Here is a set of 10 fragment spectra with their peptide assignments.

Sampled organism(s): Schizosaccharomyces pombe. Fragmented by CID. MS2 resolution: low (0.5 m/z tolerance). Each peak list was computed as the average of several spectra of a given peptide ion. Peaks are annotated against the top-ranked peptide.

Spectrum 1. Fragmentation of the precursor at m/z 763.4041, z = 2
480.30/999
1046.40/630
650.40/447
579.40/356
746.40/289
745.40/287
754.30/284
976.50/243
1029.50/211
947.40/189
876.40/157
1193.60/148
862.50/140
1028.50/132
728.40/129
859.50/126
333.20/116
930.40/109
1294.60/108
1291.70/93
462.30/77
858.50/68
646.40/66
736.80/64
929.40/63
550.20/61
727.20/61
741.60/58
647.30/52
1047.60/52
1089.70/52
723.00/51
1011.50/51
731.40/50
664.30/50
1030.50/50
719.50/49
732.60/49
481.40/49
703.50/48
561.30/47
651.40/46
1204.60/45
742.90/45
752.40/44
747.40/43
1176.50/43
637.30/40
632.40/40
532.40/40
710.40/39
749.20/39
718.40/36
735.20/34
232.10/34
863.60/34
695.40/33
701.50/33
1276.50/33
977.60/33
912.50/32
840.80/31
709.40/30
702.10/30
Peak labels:
| m/z | ion |
|---|---|
| 232.10 | y2 |
| 333.20 | y3 |
| 462.30 | y4-H2O |
| 480.30 | y4 |
| 481.40 | y4 iso1 |
| 550.20 | b5 |
| 561.30 | y5-H2O |
| 579.40 | y5 |
| 632.40 | y6-H2O |
| 650.40 | y6 |
| 651.40 | y6 iso1 |
| 664.30 | b6 |
| 745.40 | y7-H2O or b7-H2O |
| 746.40 | y7-NH3 or b7-NH3 |
| 754.30 | precursor-H2O++ |
| 858.50 | b8-H2O |
| 859.50 | b8-NH3 |
| 862.50 | y8 |
| 863.60 | y8 iso1 |
| 876.40 | b8 |
| 929.40 | b9-H2O |
| 930.40 | b9-NH3 |
| 947.40 | b9 |
| 976.50 | y9 |
| 977.60 | y9 iso1 |
| 1028.50 | b10-H2O |
| 1029.50 | b10-NH3 |
| 1030.50 | b10-NH3 iso1 |
| 1046.40 | b10 |
| 1047.60 | b10 iso1 |
| 1089.70 | y10 |
| 1176.50 | b11-NH3 |
| 1193.60 | b11 |
| 1204.60 | y11 |
| 1291.70 | y12 |
| 1294.60 | b12 |
Candidate peptides:
- AYSDLNVLAVFTGR	almost certain, 99%
Monoisotopic mass: 1524.7936 Da
Explained intensity: 82%
Cleavages seen: 10 of 13

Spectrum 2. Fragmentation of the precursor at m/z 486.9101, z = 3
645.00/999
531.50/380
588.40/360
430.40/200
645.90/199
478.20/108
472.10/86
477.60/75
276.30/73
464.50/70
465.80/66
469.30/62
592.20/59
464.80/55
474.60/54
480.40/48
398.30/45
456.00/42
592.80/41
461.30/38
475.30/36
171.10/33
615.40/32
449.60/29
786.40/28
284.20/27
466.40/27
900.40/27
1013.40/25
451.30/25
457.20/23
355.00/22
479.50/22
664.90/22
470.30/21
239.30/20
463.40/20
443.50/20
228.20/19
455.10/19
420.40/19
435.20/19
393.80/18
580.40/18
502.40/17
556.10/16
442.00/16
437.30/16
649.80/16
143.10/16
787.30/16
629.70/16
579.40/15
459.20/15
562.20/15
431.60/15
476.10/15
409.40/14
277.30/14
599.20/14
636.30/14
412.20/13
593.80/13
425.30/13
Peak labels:
| m/z | ion |
|---|---|
| 171.10 | b2 |
| 276.30 | y2 |
| 284.20 | b3 |
| 398.30 | b4 |
| 430.40 | y10+++ |
| 478.20 | b8++ or b5-NH3 |
| 531.50 | y8++ |
| 588.40 | y9++ |
| 645.00 | y10++ |
Candidate peptides:
- AVLNPYC[+57.0215]HIDTR	highly likely, 90%
Monoisotopic mass: 1457.7085 Da
Explained intensity: 57%
Cleavages seen: 4 of 11

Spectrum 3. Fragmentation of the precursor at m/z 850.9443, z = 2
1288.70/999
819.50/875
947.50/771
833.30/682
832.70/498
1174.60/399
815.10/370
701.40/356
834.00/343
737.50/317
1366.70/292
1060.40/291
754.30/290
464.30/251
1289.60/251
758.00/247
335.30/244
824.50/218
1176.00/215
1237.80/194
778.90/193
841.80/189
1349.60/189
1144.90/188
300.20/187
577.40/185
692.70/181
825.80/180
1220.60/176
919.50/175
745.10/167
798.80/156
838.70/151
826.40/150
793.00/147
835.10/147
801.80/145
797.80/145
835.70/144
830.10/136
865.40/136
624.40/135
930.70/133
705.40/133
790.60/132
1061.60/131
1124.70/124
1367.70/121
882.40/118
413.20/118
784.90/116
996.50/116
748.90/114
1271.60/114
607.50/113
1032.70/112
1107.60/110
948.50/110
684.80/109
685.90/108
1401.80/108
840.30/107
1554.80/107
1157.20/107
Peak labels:
| m/z | ion |
|---|---|
| 300.20 | b3 |
| 335.30 | y3 |
| 413.20 | b4 |
| 464.30 | y4 |
| 577.40 | y5 |
| 624.40 | b6-NH3 |
| 701.40 | y12++ |
| 705.40 | y6 |
| 737.50 | b7-NH3 |
| 758.00 | y13++ |
| 819.50 | y7 |
| 865.40 | b8-NH3 |
| 882.40 | b8 |
| 947.50 | y8 |
| 948.50 | y8 iso1 |
| 996.50 | b9 |
| 1107.60 | b10-NH3 |
| 1124.70 | b10 |
| 1174.60 | y10 |
| 1220.60 | b11-NH3 |
| 1237.80 | b11 |
| 1288.70 | y11 |
| 1289.60 | y11 iso1 |
| 1366.70 | b12 |
| 1367.70 | b12 iso1 |
| 1401.80 | y12 |
| 1554.80 | b14 |
Candidate peptides:
- DALINNLQNQLESTK	almost certain, 99%
Monoisotopic mass: 1699.8741 Da
Explained intensity: 50%
Cleavages seen: 11 of 14

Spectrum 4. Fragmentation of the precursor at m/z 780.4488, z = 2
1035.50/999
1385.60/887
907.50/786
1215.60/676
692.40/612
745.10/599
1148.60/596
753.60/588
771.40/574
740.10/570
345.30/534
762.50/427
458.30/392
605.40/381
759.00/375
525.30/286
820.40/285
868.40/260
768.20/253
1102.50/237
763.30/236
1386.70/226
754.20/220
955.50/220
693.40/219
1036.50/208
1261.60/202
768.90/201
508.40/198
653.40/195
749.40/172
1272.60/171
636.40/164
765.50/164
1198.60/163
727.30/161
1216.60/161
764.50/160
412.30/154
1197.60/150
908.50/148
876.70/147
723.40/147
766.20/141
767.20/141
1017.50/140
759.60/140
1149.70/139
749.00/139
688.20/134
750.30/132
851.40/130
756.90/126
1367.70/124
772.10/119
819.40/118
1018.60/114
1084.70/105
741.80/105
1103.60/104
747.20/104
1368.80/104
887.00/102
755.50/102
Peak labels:
| m/z | ion |
|---|---|
| 345.30 | y3 |
| 412.30 | b4 |
| 458.30 | y4 |
| 525.30 | b5 |
| 605.40 | y5 |
| 636.40 | b6-NH3 |
| 653.40 | b6 |
| 692.40 | y6 |
| 693.40 | y6 iso1 |
| 723.40 | b7-NH3 |
| 745.10 | y13++ |
| 771.40 | precursor-H2O++ |
| 820.40 | y7 |
| 851.40 | b8-NH3 |
| 868.40 | b8 |
| 907.50 | y8 |
| 908.50 | y8 iso1 |
| 955.50 | b9 |
| 1017.50 | y9-H2O |
| 1018.60 | y9-H2O iso1 |
| 1035.50 | y9 |
| 1036.50 | y9 iso1 |
| 1102.50 | b10 |
| 1103.60 | b10 iso1 |
| 1148.60 | y10 |
| 1149.70 | y10 iso1 |
| 1197.60 | b11-H2O |
| 1198.60 | b11-NH3 |
| 1215.60 | b11 |
| 1216.60 | b11 iso1 |
| 1261.60 | y11 |
| 1272.60 | b12 |
| 1367.70 | b13-H2O |
| 1368.80 | b13-H2O iso1 |
| 1385.60 | b13 |
| 1386.70 | b13 iso1 |
Candidate peptides:
- ANILIQSQSFLGIR	almost certain, 99%
Monoisotopic mass: 1558.8831 Da
Explained intensity: 67%
Cleavages seen: 12 of 13

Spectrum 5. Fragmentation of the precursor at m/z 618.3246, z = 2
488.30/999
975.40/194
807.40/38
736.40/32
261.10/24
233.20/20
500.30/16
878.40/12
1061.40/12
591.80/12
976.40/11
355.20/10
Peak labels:
| m/z | ion |
|---|---|
| 233.20 | a2 |
| 261.10 | b2 |
| 488.30 | y9++ |
| 500.30 | b5 |
| 736.40 | y6 |
| 807.40 | y7 |
| 878.40 | y8 |
| 975.40 | y9 |
| 976.40 | y9 iso1 |
| 1061.40 | b10 |
Candidate peptides:
- FLPAADFDAIR	almost certain, 99%
Monoisotopic mass: 1234.6346 Da
Explained intensity: 98%
Cleavages seen: 5 of 10

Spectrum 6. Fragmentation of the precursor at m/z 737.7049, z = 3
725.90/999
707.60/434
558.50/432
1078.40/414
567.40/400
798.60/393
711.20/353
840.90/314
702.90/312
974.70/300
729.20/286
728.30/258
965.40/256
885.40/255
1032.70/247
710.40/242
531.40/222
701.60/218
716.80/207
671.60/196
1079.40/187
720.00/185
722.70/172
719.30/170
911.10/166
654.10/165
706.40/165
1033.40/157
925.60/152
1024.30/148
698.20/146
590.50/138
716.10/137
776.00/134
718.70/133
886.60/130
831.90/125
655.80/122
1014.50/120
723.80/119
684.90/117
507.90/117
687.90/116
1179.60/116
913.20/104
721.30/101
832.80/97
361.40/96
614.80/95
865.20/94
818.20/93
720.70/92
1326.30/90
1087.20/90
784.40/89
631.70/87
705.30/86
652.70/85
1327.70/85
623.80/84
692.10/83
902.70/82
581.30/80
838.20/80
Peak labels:
| m/z | ion |
|---|---|
| 361.40 | y3 |
| 531.40 | y5 |
| 558.50 | y11-H2O++ |
| 567.40 | y11++ |
| 590.50 | b10++ |
| 623.80 | y12++ |
| 701.60 | y7 |
| 705.30 | y13++ |
| 707.60 | b12++ |
| 784.40 | b14++ or b7-H2O |
| 798.60 | y8 |
| 840.90 | b15++ |
| 885.40 | y9 |
| 886.60 | y9 iso1 |
| 965.40 | b8 |
| 974.70 | b18-H2O++ |
| 1032.70 | y10 or y19++ |
| 1033.40 | b19++ |
| 1078.40 | b9 |
| 1079.40 | b9 iso1 |
| 1179.60 | b10 |
Candidate peptides:
- FPNLQSDYITM[+15.9949]SPGIGLDVK	highly likely, 90%
Monoisotopic mass: 2210.0929 Da
Explained intensity: 41%
Cleavages seen: 10 of 19

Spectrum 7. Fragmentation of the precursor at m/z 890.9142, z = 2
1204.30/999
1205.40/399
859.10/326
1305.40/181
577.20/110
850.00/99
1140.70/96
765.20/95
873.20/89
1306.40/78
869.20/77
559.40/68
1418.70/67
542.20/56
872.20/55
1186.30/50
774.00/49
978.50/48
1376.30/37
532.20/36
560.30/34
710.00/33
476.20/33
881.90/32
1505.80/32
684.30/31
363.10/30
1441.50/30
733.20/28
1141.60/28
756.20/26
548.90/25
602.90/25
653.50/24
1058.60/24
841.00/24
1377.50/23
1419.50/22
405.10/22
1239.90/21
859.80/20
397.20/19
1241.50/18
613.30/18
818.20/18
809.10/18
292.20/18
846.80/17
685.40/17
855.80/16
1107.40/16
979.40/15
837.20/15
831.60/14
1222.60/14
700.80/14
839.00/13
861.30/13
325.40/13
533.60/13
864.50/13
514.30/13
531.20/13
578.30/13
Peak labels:
| m/z | ion |
|---|---|
| 363.10 | b3 |
| 405.10 | y3 |
| 476.20 | b4 |
| 542.20 | y4 |
| 559.40 | b5-H2O |
| 577.20 | b5 |
| 578.30 | b5 iso1 |
| 602.90 | y10++ |
| 653.50 | y11++ |
| 684.30 | y6 |
| 685.40 | y6 iso1 |
| 710.00 | y12++ |
| 765.20 | y13-H2O++ or y13-NH3++ |
| 774.00 | y13++ |
| 881.90 | precursor-H2O++ |
| 978.50 | y8 |
| 979.40 | y8 iso1 |
| 1204.30 | y10 |
| 1205.40 | y10 iso1 |
| 1305.40 | y11 |
| 1306.40 | y11 iso1 |
| 1418.70 | y12 |
| 1419.50 | y12 iso1 |
| 1505.80 | b13 |
Candidate peptides:
- AYQLTPEFM[+15.9949]AAHEEK	almost certain, 99%
Monoisotopic mass: 1779.8138 Da
Explained intensity: 63%
Cleavages seen: 9 of 14

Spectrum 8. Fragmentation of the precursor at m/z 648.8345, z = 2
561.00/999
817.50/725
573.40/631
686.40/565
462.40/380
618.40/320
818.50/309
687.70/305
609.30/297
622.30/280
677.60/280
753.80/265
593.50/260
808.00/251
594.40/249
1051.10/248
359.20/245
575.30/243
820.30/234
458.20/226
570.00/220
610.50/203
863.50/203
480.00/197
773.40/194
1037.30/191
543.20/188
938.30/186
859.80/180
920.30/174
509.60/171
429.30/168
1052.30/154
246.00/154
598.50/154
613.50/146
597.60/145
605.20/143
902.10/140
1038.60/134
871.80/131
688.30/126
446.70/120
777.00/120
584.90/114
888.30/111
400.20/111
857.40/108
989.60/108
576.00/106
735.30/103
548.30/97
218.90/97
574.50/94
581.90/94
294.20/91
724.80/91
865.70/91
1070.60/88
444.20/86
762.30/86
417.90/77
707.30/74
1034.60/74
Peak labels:
| m/z | ion |
|---|---|
| 246.00 | y2 |
| 359.20 | y3 |
| 458.20 | y4 |
| 480.00 | b5 |
| 561.00 | y10-H2O++ |
| 570.00 | y10++ |
| 573.40 | y5 |
| 574.50 | y5 iso1 |
| 686.40 | y6 |
| 707.30 | b7-NH3 |
| 817.50 | y7 |
| 818.50 | y7 iso1 |
| 920.30 | b9-H2O |
| 938.30 | b9 |
| 1034.60 | b10-NH3 |
Candidate peptides:
- GTTGYMIDVLAR	almost certain, 99%
Monoisotopic mass: 1295.6544 Da
Explained intensity: 37%
Cleavages seen: 7 of 11

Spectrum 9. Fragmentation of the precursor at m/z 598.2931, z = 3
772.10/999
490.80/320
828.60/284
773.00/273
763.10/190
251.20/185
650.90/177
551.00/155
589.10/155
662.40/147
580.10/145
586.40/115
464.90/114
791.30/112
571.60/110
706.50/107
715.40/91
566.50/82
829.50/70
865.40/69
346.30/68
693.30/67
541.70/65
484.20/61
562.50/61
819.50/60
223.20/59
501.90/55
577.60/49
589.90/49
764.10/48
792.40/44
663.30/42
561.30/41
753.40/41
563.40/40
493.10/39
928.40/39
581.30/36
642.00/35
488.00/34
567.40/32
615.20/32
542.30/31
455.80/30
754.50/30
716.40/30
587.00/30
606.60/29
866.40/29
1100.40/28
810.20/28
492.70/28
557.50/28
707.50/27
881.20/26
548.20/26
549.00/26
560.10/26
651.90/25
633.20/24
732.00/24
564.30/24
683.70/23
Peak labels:
| m/z | ion |
|---|---|
| 223.20 | a2 |
| 251.20 | b2 |
| 346.30 | b3-H2O |
| 464.90 | y7++ |
| 501.90 | b9++ |
| 551.00 | y9++ |
| 561.30 | y4 |
| 566.50 | b10++ |
| 650.90 | y11++ |
| 662.40 | y5 |
| 663.30 | y5 iso1 |
| 693.30 | b6 |
| 706.50 | y12-H2O++ |
| 715.40 | y12++ |
| 753.40 | b13++ |
| 763.10 | y13-H2O++ |
| 772.10 | y13++ |
| 791.30 | y6 |
| 792.40 | y6 iso1 |
| 828.60 | y14++ |
| 865.40 | b8 |
| 866.40 | b8 iso1 |
| 928.40 | y7 |
| 1100.40 | y9 |
Candidate peptides:
- HLLEAEGDHETC[+57.0215]LLR	almost certain, 99%
Monoisotopic mass: 1791.8574 Da
Explained intensity: 58%
Cleavages seen: 10 of 14

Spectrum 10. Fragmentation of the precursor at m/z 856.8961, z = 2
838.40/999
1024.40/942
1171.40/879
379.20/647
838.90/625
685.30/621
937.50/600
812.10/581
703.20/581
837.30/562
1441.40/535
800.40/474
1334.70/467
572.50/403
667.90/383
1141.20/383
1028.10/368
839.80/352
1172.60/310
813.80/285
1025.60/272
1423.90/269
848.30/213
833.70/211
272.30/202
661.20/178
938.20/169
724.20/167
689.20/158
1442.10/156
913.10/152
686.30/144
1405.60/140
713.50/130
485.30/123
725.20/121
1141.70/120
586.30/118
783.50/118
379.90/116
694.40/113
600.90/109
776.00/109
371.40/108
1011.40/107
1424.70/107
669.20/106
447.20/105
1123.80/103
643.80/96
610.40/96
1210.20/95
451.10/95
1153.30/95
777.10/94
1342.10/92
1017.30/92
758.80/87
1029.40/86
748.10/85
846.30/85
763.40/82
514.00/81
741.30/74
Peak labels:
| m/z | ion |
|---|---|
| 272.30 | y2 |
| 371.40 | y3 |
| 379.20 | b3 |
| 485.30 | y4 |
| 572.50 | y5 |
| 586.30 | y10++ |
| 661.20 | a5 |
| 667.90 | y11++ |
| 685.30 | y6 |
| 686.30 | y6 iso1 |
| 689.20 | b5 |
| 703.20 | y12++ |
| 776.00 | b6 |
| 800.40 | y7 |
| 937.50 | y8 |
| 1024.40 | y9 |
| 1025.60 | y9 iso1 |
| 1028.10 | b8 |
| 1141.20 | b9 |
| 1171.40 | y10 |
| 1172.60 | y10 iso1 |
| 1334.70 | y11 |
| 1405.60 | y12 |
| 1441.40 | b12 |
Candidate peptides:
- C[+57.0215]FAYFSHDISNVPR	almost certain, 99%
Monoisotopic mass: 1711.7777 Da
Explained intensity: 55%
Cleavages seen: 11 of 13